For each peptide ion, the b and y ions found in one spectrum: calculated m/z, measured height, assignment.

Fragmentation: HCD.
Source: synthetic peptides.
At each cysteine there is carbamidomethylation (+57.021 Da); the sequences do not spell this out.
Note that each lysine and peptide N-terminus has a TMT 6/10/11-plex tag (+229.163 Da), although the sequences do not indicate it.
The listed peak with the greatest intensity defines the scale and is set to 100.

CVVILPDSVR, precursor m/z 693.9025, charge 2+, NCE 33
175.119 51 [y_1]
274.187 5 [y_2]
361.219 100 [y_3]
390.201 52 [b_1]
489.269 33 [b_2]
573.299 6 [y_5]
588.338 58 [b_3]
686.383 19 [y_6]
701.422 68 [b_4]
799.467 23 [y_7]
814.506 85 [b_5]
898.536 36 [y_8]
997.604 38 [y_9]
1026.586 31 [b_7]

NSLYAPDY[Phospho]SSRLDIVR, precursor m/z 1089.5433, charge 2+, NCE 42
175.119 45 [y_1]
274.187 9 [y_2]
344.213 58 [b_1]
387.271 52 [y_3]
431.245 100 [b_2]
502.298 13 [y_4]
544.329 73 [b_3]
594.792 2 [y_9 2+]
615.382 10 [y_5]
707.393 56 [b_4]
778.430 31 [b_5]
896.411 2 [b_13 2+]
990.509 8 [b_7]
1188.577 3 [y_9]

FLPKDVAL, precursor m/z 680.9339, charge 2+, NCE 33
377.239 22 [b_1]
472.820 5 [b_4 2+]
490.323 27 [b_2]
492.818 1 [y_7 2+]
530.334 100 [b_5 2+]
579.868 30 [b_6 2+]
615.387 41 [b_7 2+]
871.545 23 [y_6]
984.629 9 [y_7]

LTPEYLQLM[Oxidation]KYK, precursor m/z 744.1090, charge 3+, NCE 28
343.254 87 [b_1]
376.276 48 [y_1]
444.302 100 [b_2]
448.802 18 [y_3 2+]
522.320 12 [y_4 2+]
539.339 31 [y_2]
578.862 28 [y_5 2+]
642.891 27 [y_6 2+]
670.397 37 [b_4]
699.433 43 [y_7 2+]
780.965 28 [y_8 2+]
833.461 26 [b_5]
846.494 19 [b_10 2+]
894.013 90 [y_10 2+]
896.597 9 [y_3]
928.026 15 [b_11 2+]
944.536 54 [y_11 2+]
946.545 16 [b_6]
1043.632 8 [y_4]
1074.603 14 [b_7]

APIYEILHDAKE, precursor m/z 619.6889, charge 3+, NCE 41
301.207 32 [b_1]
398.260 4 [b_2]
414.724 25 [y_5 2+]
471.266 2 [y_6 2+]
505.318 15 [y_2]
511.344 46 [b_3]
527.808 1 [y_7 2+]
576.355 51 [y_3]
641.356 4 [b_9 2+]
674.407 39 [b_4]
691.382 61 [y_4]
778.930 2 [y_11 2+]
803.450 100 [b_5]
828.441 34 [y_5]
916.534 28 [b_6]
941.525 9 [y_6]
1029.618 10 [b_7]
1054.609 2 [y_7]

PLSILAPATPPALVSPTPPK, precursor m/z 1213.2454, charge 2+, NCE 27
376.276 4 [y_1]
440.307 4 [b_2]
473.328 2 [y_2]
527.339 6 [b_3]
570.381 45 [y_3]
640.423 16 [b_4]
666.908 4 [y_11 2+]
671.429 1 [y_4]
753.507 32 [b_5]
768.482 17 [y_5]
801.477 5 [y_14 2+]
824.544 100 [b_6]
836.995 1 [y_15 2+]
855.514 19 [y_6]
921.597 1 [b_7]
954.582 4 [y_7]
992.634 7 [b_8]
1067.666 2 [y_8]
1093.682 36 [b_9]
1235.756 1 [y_10]
1332.809 23 [y_11]
1433.857 2 [y_12]
1570.977 3 [b_14]
1601.946 20 [y_14]
1658.009 2 [b_15]
1672.984 4 [y_15]
1786.068 1 [y_16]
1856.109 2 [b_17]

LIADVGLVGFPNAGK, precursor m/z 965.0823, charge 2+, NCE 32
343.254 40 [b_1]
376.276 10 [y_1]
433.297 19 [y_2]
456.338 36 [b_2]
504.334 11 [y_3]
527.375 21 [b_3]
618.377 3 [y_4]
642.402 83 [b_4]
715.430 100 [y_5]
741.471 38 [b_5]
798.492 29 [b_6]
862.498 16 [y_6]
911.576 44 [b_7]
919.520 73 [y_7]
1010.645 44 [b_8]
1018.588 30 [y_8]
1067.666 21 [b_9]
1131.672 9 [y_9]
1188.694 35 [y_10]
1214.735 28 [b_10]
1287.762 25 [y_11]
1402.789 10 [y_12]
1425.830 2 [b_12]
1473.826 16 [y_13]
1496.867 3 [b_13]
1553.889 1 [b_14]
1586.910 9 [y_14]

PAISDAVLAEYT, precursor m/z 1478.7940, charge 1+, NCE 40
327.223 4 [b_1]
398.260 65 [b_2]
511.344 23 [b_3]
598.376 10 [b_4]
713.403 100 [b_5]
784.440 36 [b_6]
883.509 14 [b_7]
996.593 3 [b_8]

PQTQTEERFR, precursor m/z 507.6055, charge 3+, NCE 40
175.119 90 [y_1]
239.648 41 [y_3 2+]
304.169 91 [y_4 2+]
322.187 36 [y_2]
327.223 2 [b_1]
368.690 3 [y_5 2+]
419.214 5 [y_6 2+]
455.282 100 [b_2]
478.288 12 [y_3]
483.244 6 [y_7 2+]
533.767 13 [y_8 2+]
556.329 49 [b_3]
597.797 9 [y_9 2+]
600.315 18 [b_8 2+]
607.331 14 [y_4]
736.374 4 [y_5]
785.435 10 [b_5]
837.421 12 [y_6]
914.478 13 [b_6]
1043.521 4 [b_7]
1066.528 6 [y_8]